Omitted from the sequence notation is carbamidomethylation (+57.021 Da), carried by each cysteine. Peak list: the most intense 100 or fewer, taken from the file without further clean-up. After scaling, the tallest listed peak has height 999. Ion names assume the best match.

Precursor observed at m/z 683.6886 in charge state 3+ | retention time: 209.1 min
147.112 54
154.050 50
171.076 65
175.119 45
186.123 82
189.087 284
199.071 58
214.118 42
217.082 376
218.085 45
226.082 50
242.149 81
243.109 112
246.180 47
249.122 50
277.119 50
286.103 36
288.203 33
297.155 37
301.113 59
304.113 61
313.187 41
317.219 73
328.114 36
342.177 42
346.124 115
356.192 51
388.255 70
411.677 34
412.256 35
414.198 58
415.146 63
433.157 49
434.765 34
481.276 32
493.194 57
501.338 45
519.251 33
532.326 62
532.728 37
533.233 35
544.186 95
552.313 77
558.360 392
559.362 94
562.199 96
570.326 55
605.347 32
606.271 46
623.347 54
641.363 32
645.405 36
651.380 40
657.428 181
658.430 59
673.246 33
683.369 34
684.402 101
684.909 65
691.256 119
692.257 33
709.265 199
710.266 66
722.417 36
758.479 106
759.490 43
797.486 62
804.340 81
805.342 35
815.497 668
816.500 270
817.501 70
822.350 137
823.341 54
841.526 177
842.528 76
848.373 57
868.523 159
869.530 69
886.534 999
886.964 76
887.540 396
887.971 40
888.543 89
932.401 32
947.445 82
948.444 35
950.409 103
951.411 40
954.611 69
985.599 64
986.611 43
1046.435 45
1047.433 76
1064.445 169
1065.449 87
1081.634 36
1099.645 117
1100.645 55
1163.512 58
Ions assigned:
- 147.112: y1 +K
- 246.180: y2 +V
- 317.219: y3 +A
- 388.255: y4 +A
- 501.338: y5 +L
- 558.360: y6 +G
- 657.428: y7 +V
- 758.479: y8 +T
- 815.497: y9 +G
- 886.534: y10 +A
- 985.599: y11 +V
- 1099.645: y12 +N
- 217.082: b2 +SE
- 304.113: b3 +S
- 433.157: b4 +E
- 562.199: b5 +E
- 709.265: b6 +F
- 822.350: b7 +I
- 950.409: b8 +Q
- 1064.445: b9 +N
- 1163.512: b10 +V
- 797.486: y9-H2O
- 868.523: y10-H2O
- 434.765: y10-H2O 2+
- 1081.634: y12-H2O
- 605.347: y13-H2O 2+
- 199.071: b2-H2O
- 286.103: b3-H2O
- 415.146: b4-H2O
- 544.186: b5-H2O
- 691.256: b6-H2O
- 804.340: b7-H2O
- 932.401: b8-H2O
- 1046.435: b9-H2O
- 1047.433: b9-NH3
- 189.087: a2
- 186.123: internal-NV-CO
- 214.118: internal-NV
- 242.149: internal-IQ
- 243.109: internal-QN
- 249.122: internal-EF-CO
- 277.119: internal-EF
- 313.187: internal-GLAA
- 328.114: internal-ESE-H2O
- 342.177: internal-QNV
- 346.124: internal-ESE
- 356.192: internal-IQN
- 493.194: internal-SEEF
- 218.085: b2 isotope
- 559.362: y6 isotope
- 658.430: y7 isotope
- 692.257: b6-H2O isotope
- 710.266: b6 isotope
- 805.342: b7-H2O isotope
- 816.500: y9 isotope
- 817.501: y9 2nd isotope
- 869.530: y10-H2O isotope
- 887.540: y10 isotope
- 888.543: y10 2nd isotope
- 951.411: b8 isotope
- 1065.449: b9 isotope
- 1100.645: y12 isotope
Rank 1: SESEEFIQNVAGTVGLAAVK
Confidence in the match: 99%
Backbone bonds with an ion: 18 of 19
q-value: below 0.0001
Order not shown by the fragments: S1-E2

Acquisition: Sample conditions: organism: Synechococcus; treatment: cyanophage infection. The sample was digested using trypsin. Setup: Q Exactive, HCD.